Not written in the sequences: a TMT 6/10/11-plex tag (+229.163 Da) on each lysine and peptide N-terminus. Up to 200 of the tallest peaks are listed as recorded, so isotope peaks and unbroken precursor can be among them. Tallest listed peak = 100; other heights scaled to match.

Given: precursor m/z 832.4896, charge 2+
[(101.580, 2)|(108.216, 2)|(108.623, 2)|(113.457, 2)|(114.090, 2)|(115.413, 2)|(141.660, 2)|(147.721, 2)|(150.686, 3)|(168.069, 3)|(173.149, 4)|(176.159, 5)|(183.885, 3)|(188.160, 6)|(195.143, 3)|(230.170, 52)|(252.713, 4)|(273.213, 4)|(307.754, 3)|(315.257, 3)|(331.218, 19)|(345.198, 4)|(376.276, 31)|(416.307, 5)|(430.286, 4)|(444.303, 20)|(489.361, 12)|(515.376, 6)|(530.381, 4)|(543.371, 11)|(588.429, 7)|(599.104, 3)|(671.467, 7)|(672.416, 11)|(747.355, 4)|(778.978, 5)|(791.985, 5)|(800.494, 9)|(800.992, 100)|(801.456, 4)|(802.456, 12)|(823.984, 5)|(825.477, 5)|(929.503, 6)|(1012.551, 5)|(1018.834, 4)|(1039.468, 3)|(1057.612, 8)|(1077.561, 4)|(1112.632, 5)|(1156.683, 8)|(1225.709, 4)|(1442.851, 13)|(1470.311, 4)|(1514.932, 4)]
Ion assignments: [(376.276, "y1"), (489.361, "y2"), (588.429, "y3"), (331.218, "b1"), (444.303, "b2"), (543.371, "b3"), (672.416, "b4"), (801.456, "b5"), (671.467, "y4-CH4SO"), (1057.612, "y7-CH4SO"), (1156.683, "y8-CH4SO"), (1012.551, "b7-CH4SO"), (416.307, "a2"), (515.376, "a3"), (800.494, "parent-CH4SO++"), (823.984, "parent-NH3++"), (230.170, "whole tag")]
Best candidate: TIVEEQM(ox)VLK
Confidence: 0.99
Not ruled out: none
Molecular formula: C68[13C]8H132N14[15N]2O22S; Precursor error: +0.9 ppm; Intensity explained: 47%; Bond coverage: 8 of 9; Observed mass: 1662.965 Da; Order taken from the database: Q6-M7

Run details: The origin of the sample is Canis lupus familiaris. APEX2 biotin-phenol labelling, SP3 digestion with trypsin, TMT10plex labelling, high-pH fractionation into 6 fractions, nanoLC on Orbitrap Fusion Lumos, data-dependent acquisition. Conditions of this sample: strain: MDCK-II. The protein sample was treated with trypsin for digestion. Spectra from Orbitrap Fusion Lumos.